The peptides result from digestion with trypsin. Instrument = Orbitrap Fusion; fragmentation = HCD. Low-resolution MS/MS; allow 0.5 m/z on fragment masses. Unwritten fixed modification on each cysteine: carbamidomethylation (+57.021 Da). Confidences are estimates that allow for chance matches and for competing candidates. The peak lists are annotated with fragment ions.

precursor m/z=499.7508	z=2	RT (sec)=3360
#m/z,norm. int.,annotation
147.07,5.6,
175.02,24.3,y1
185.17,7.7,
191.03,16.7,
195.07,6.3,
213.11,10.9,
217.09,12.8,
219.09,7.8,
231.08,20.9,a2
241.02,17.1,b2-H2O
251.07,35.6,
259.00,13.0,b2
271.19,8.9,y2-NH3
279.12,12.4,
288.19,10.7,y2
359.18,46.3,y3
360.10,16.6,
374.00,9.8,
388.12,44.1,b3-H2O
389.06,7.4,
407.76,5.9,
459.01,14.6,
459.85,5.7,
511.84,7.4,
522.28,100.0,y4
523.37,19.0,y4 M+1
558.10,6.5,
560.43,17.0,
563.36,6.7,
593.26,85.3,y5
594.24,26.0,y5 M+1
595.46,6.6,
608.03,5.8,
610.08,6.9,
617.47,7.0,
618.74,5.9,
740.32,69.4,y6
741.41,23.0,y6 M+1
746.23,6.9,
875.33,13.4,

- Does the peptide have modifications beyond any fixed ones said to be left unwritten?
  The answer is no.

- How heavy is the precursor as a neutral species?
  997.487 Da, which is the difference m/z − 1.00728 multiplied by 2.

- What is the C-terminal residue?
  Arginine (R).

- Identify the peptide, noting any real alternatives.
  EEFAYAIR, 0.99

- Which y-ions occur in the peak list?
  y1, y2, y3, y4, y5 and y6.

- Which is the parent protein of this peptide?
  Polyribonucleotide nucleotidyltransferase (pnp, D6GRX8), residues 416 to 423.